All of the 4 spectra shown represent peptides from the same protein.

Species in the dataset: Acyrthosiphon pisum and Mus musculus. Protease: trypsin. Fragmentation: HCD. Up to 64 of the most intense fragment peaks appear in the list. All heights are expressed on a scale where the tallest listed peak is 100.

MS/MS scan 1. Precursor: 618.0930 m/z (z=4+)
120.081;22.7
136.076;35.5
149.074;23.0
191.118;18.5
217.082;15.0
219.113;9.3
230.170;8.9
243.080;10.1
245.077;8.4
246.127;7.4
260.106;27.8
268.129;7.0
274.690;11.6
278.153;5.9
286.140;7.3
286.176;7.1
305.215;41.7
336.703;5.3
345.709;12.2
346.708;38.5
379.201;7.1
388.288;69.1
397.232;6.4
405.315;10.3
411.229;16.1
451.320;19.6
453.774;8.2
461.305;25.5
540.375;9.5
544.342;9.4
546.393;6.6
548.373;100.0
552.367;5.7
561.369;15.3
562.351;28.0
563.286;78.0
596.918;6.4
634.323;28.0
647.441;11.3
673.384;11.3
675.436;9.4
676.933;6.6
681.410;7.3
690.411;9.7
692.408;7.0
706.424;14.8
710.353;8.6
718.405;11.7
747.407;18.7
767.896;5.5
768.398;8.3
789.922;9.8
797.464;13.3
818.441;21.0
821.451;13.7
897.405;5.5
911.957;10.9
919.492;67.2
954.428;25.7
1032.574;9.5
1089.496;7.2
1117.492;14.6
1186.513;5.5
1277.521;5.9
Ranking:
  DEPVRDANGYC(+57.02)IK(+304.21)VPK(+304.21) (very high, 99%)
Annotation: 136.076 (imm. Y), 217.082 (a2), 245.077 (b2), 274.690 (y2++), 305.215 (cleaved tag), 451.320 (y1), 540.375 (y4++), 548.373 (y2), 596.918 (y5++), 647.441 (y3), 676.933 (y6++), 706.424 (internal C(+57.02)IK(+304.21)), 897.405 (b8), 911.957 (b13++), 954.428 (b9), 1089.496 (a10), 1117.492 (b10), 1277.521 (b11)

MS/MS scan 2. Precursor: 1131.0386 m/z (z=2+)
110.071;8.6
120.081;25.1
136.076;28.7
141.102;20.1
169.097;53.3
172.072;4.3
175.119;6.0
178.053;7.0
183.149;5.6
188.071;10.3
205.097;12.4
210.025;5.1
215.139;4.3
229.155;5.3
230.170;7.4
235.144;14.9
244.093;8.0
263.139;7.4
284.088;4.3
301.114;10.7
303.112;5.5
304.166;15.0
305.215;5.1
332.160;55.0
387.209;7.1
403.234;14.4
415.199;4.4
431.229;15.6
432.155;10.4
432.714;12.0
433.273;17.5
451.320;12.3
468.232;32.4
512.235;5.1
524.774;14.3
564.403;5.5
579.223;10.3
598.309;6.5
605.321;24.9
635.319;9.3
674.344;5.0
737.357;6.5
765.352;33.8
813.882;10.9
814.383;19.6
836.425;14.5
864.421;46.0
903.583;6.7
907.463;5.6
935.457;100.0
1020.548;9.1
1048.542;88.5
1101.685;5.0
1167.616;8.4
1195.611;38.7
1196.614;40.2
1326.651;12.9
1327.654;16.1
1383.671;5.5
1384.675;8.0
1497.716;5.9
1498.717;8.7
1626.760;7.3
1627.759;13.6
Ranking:
  (+304.21)-QGDC(+57.02)VALFMGNEPAYVW (very high, 99%)
Annotation: 120.081 (imm. F), 136.076 (imm. Y), 141.102 (internal PA-CO), 169.097 (internal PA), 172.072 (internal GN), 205.097 (y1), 235.144 (internal YV-CO), 244.093 (internal NE), 263.139 (internal YV), 301.114 (internal GNE), 303.112 (internal MGN), 304.166 (y2), 305.215 (cleaved tag), 332.160 (internal PAY), 431.229 (internal PAYV), 432.155 (internal GDC(+57.02)V), 433.273 (b1), 605.321 (b3), 635.319 (y5), 737.357 (a4), 765.352 (b4), 836.425 (a5), 864.421 (b5), 907.463 (a6), 935.457 (b6), 1020.548 (a7), 1048.542 (b7), 1167.616 (a8), 1195.611 (b8), 1196.614 (b8 iso1), 1326.651 (b9), 1327.654 (b9 iso1), 1383.671 (b10), 1384.675 (b10 iso1), 1497.716 (b11), 1498.717 (b11 iso1), 1626.760 (b12), 1627.759 (b12 iso1)

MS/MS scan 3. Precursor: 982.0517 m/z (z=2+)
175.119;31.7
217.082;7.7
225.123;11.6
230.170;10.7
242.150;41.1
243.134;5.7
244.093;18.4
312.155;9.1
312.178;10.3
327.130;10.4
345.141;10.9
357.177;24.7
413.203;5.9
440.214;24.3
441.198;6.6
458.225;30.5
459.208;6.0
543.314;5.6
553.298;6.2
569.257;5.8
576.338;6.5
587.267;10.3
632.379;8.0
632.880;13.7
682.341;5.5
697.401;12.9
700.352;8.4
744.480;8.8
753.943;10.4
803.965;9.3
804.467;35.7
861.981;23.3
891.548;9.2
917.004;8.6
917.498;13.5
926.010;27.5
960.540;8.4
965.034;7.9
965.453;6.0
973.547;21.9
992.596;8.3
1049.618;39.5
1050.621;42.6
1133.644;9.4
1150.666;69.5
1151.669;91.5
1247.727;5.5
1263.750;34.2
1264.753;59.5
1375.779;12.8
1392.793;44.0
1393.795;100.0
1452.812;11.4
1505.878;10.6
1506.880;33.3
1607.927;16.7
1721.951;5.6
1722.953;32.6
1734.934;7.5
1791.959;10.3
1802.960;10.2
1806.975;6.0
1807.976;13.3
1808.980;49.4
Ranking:
  IQDTIEITGTFK(+304.21)HR (very high, 99%)
Annotation: 175.119 (y1), 225.123 (b2-NH3), 242.150 (b2), 312.178 (y2), 327.130 (internal QDT-H2O), 345.141 (internal QDT), 357.177 (b3), 440.214 (b4-H2O), 441.198 (b4-NH3), 458.225 (b4), 459.208 (internal DTIE), 553.298 (b5-H2O), 632.379 (y8++), 682.341 (b6-H2O), 700.352 (b6), 744.480 (y3), 803.965 (y11++), 891.548 (y4), 917.004 (y13-NH3++), 917.498 (y13-NH3++ iso1), 992.596 (y5), 1049.618 (y6), 1050.621 (y6 iso1), 1133.644 (y7-NH3), 1150.666 (y7), 1151.669 (y7 iso1), 1263.750 (y8), 1392.793 (y9), 1505.878 (y10), 1721.951 (y12)

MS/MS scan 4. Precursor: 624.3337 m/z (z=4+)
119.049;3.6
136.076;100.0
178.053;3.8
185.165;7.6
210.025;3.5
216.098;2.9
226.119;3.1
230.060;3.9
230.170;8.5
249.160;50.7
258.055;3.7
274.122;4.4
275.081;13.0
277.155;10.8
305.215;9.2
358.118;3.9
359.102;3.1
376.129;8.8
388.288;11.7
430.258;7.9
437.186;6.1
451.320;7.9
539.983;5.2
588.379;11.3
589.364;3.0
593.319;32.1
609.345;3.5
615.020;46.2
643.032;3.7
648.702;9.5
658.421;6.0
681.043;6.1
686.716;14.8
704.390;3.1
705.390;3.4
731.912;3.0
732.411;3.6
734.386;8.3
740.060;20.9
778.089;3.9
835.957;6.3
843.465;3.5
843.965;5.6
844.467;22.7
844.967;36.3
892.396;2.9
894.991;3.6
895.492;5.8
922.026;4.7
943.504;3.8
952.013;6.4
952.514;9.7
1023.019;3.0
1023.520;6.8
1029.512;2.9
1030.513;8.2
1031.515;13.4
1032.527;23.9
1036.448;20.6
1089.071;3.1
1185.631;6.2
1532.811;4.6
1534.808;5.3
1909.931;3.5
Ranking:
  YLC(+57.02)NTPQK(+304.21)PNDRDHK(+304.21) (very high, 99%)
Annotation: 136.076 (imm. Y), 216.098 (internal NT), 226.119 (internal PQ), 249.160 (a2), 274.122 (internal LC(+57.02)), 275.081 (internal C(+57.02)N), 277.155 (b2), 305.215 (cleaved tag), 358.118 (internal C(+57.02)NT-H2O), 376.129 (internal C(+57.02)NT), 430.258 (y4++), 437.186 (b3), 451.320 (y1), 539.983 (y8+++), 588.379 (y2), 593.319 (y7++), 615.020 (y10+++), 648.702 (y11+++), 658.421 (internal PQK(+304.21)), 686.716 (y12+++), 740.060 (y13+++), 922.026 (y10++), 1185.631 (y7)

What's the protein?
Long-chain fatty acid transport protein 2 (Slc27a2, O35488, Mus musculus).

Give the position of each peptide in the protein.
QGDCVALFMGNEPAYVW (103-119), YLCNTPQKPNDRDHK (318-332), DEPVRDANGYCIKVPK (404-419), IQDTIEITGTFKHR (561-574).

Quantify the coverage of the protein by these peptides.
Of 620 residues, they cover 62 (10%).